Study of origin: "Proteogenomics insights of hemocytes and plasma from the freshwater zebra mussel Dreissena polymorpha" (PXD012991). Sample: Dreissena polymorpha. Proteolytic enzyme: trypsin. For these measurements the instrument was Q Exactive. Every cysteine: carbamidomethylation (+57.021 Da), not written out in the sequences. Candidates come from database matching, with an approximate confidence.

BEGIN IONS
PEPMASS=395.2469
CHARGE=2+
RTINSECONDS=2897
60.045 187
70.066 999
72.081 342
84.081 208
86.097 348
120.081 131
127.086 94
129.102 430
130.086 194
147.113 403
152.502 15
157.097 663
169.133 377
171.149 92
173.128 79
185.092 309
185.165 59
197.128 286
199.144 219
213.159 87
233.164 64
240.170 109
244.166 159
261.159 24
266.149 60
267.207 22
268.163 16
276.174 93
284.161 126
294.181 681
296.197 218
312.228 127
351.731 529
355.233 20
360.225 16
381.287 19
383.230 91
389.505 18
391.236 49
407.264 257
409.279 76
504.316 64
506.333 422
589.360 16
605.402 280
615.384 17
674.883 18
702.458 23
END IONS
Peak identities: y1+ = 147.11, y2+ = 294.18, y3+ = 407.26, y4+ = 506.33, y5+ = 605.40, y6+ = 702.46, y6++ = 351.73, b2+ = 185.09, b3+ = 284.16, b4+ = 383.23, y1-H2O+ = 129.10, y1-NH3+ = 130.09, b3-H2O+ = 266.15, a1+ = 60.05, a2+ = 157.10, a4+ = 355.23, int(PV-CO) = 169.13, int(VV-CO) = 171.15, int(VI-CO) = 185.17, int(PV) = 197.13, int(VV) = 199.14, int(VI) = 213.16, int(IF-CO) = 233.16, int(IF) = 261.16, int(PVV) = 296.20, int(VVI) = 312.23, int(VIF) = 360.23, int(PVVI) = 409.28, imm(P) = 70.07, imm(V) = 72.08, imm(K-NH3) = 84.08, imm(L/I) = 86.10, imm(F) = 120.08
Proposed peptide: SPVVIFK (99%)
Chemical formula: C39H64N8O9
Monoisotopic mass: 788.4796 Da
Error: -0.5 ppm
Matched intensity: 91%
Bond coverage: 6 of 6
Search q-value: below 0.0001